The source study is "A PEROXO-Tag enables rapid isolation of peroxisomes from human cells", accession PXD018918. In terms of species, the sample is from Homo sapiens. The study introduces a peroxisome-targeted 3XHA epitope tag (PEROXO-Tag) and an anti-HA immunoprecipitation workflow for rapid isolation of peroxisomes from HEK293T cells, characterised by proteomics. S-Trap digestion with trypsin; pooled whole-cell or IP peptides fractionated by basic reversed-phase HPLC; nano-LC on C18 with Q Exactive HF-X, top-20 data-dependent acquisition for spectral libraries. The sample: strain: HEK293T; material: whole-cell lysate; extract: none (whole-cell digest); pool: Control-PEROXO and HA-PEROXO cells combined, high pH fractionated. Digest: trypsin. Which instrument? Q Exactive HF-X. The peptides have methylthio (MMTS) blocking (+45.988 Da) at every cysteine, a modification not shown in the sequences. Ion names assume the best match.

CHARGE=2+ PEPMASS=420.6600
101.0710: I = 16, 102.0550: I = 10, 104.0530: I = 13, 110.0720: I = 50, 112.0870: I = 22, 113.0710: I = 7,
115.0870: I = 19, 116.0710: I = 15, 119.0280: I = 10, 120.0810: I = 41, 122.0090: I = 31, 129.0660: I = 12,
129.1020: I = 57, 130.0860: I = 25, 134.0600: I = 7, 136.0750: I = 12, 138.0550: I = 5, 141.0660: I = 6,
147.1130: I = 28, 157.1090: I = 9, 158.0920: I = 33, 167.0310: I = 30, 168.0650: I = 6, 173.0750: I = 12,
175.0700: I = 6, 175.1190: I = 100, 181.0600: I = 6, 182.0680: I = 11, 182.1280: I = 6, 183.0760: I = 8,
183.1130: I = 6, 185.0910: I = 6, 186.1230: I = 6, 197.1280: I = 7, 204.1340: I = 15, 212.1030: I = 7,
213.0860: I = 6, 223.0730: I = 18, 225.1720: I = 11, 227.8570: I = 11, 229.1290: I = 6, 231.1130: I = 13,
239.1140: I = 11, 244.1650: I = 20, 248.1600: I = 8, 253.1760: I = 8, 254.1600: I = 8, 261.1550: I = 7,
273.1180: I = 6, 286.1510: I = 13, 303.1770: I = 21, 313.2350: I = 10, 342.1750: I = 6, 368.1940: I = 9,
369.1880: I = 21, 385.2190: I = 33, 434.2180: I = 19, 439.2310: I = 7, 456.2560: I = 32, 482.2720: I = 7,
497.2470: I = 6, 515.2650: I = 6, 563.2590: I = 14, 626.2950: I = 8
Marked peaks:
175.1190,y1
303.1770,y3
434.2180,y4
563.2590,y5
157.1090,y1-H2O
158.0920,y1-NH3
229.1290,y2-NH3
286.1510,y3-NH3
122.0090,a1
101.0710,imm(Q)
102.0550,imm(E)
104.0530,imm(M)
112.0870,imm(R-NH3)
Peptide call: CQEMGAR
ID confidence: good
Modifications: only the fixed ones
Formula: C30H53N11O11S3
Precursor error: -4.0 ppm
Explained intensity: 31%
Source protein: Valine--tRNA ligase, mitochondrial (VARS2, Q5ST30)
Protein positions: 484-490
Protein's organism: Homo sapiens
Precursor neutral mass: 839.305 Da
Stretches of unproven order: C1-Q2, G5-A6